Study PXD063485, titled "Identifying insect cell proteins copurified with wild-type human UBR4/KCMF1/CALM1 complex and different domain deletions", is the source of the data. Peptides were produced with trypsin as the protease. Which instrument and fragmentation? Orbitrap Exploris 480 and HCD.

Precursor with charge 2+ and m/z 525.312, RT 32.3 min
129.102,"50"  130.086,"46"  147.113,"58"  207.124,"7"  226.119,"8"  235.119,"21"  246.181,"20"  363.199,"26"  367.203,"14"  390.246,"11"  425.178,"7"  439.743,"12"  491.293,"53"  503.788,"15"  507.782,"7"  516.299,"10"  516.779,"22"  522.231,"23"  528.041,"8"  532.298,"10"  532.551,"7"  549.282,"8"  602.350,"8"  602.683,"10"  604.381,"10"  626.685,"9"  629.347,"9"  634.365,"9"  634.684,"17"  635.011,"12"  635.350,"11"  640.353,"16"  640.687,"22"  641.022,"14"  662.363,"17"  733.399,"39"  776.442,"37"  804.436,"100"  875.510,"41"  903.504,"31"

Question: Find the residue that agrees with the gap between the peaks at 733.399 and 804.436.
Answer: Taking the difference yields 71.037, in agreement with alanine (A), residue mass 71.037.

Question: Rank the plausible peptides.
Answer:
#1 QRTYIAAVK, high, 90%

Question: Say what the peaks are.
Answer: 804.44 -> b7, 147.11 -> y1, 129.10 -> y1-H2O, 130.09 -> y1-NH3, 875.51 -> a8, 733.40 -> b6, 776.44 -> a7, 903.50 -> b8, 246.18 -> y2, 662.36 -> b5, 367.20 -> b6++, 516.30 -> parent-H2O++, 634.37 -> a5, 549.28 -> b4

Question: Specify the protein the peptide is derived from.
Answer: Spectrin alpha chain isoform X1 (LOC113494614, A0A7E5VKL6), residues 1632 to 1640.